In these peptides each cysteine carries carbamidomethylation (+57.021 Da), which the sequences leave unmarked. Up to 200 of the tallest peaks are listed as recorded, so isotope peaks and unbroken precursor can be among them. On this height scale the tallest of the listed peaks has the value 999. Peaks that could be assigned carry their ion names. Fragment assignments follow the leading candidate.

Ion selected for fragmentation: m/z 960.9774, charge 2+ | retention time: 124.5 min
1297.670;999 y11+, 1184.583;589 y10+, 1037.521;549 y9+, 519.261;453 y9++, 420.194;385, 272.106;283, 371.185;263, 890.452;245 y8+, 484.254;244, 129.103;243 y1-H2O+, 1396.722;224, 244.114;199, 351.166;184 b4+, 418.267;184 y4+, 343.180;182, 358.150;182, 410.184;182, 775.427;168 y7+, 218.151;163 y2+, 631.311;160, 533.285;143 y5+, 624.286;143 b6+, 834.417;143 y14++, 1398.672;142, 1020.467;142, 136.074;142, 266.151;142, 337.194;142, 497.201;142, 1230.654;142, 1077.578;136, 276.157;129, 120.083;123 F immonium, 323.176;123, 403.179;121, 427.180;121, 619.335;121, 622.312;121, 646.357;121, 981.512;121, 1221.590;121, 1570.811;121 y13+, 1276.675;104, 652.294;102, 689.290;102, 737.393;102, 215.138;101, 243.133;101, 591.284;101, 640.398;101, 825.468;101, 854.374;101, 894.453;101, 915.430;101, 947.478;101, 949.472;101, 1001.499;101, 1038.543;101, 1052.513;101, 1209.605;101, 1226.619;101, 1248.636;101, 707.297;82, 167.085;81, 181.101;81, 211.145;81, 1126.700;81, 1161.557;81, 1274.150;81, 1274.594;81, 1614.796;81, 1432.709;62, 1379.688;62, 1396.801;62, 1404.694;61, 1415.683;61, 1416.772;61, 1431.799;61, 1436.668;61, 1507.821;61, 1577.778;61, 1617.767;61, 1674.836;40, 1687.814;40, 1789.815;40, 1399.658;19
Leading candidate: [-17.0265]-QAAPCILFFDELDSIAK
Reliability: near certain
Other candidates: nothing close
Modified residues: cyclisation to pyroglutamate on the N-terminus
Precursor mass error: +3.3 ppm
Explained intensity: 35%
Backbone bonds with an ion: 10 of 16
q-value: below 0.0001
Measured neutral mass: 1919.940 Da
Residues whose order the peaks leave open: Q1-A3, C5-I6, E11-L12, S14-I15, A16-K17

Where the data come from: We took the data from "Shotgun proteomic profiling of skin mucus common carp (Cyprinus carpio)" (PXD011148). Species sampled: Cyprinus carpio. The sample: material: skin mucus; treatment: Ichthyophthirius multifiliis exposure by cohabitation; time: 9 days post-exposure; group: exposed 9 days. The protease here was trypsin. The spectra were recorded on TripleTOF 5600.